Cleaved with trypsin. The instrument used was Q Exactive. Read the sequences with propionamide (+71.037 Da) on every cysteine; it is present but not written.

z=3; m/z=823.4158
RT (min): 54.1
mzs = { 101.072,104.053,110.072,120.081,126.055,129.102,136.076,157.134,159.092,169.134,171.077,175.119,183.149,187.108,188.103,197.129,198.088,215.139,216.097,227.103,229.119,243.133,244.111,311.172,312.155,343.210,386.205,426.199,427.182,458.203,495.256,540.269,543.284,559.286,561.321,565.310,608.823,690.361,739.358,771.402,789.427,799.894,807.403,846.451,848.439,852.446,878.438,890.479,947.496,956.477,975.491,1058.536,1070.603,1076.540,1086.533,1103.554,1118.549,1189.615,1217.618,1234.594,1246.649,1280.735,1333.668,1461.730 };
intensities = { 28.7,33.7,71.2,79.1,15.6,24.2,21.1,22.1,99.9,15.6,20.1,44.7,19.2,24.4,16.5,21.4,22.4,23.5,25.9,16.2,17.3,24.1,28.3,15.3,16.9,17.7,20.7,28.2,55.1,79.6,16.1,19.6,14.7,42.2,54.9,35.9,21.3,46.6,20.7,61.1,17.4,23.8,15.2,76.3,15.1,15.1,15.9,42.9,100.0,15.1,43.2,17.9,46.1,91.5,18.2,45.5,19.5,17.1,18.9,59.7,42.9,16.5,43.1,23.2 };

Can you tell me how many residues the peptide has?
Number of residues: 22.

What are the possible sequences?
QSLDLAELHQVMQEGVEGVVMR
P(correct): 0.99
Close rivals: n/a

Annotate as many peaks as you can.
846.451 (y(8)) | 110.072 (Imm-H) | 1234.594 (y(11)) | 427.182 (b(4)-NH3) | 561.321 (y(5)) | 690.361 (y(6)) | 1103.554 (y(10)) | 175.119 (y(1)) | 975.491 (y(9)) | 1333.668 (y(12)) | 559.286 (b(10)-H2O 2+) | 104.053 (Imm-M) | 101.072 (a(1)) | 426.199 (b(4)-H2O) | 216.097 (b(2)) | 243.133 (EL internal) | 799.894 (y(14) 2+) | 215.139 (EL-CO internal) | 1461.730 (y(13)) | 198.088 (b(2)-H2O) | 608.823 (b(11)-H2O 2+) | 739.358 (b(7)-H2O) | 540.269 (b(5)-NH3) | 1118.549 (b(10)-NH3) | 1217.618 (b(11)-NH3) | 1086.533 (y(10)-NH3) | 789.427 (y(7)) | 229.119 (LD internal) | 312.155 (b(3)-NH3) | 188.103 (a(2)) | 495.256 (b(9)-H2O 2+) | 311.172 (b(3)-H2O) | 852.446 (b(8)-H2O) | 956.477 (y(17) 2+)

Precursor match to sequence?
The expected m/z is 823.4139, making the error +2.3 ppm.

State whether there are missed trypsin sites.
No, none.

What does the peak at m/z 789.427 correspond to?
The peak at m/z 789.427 is the ion y(7), which here means the last 7 residues (VEGVVMR), charge 1+.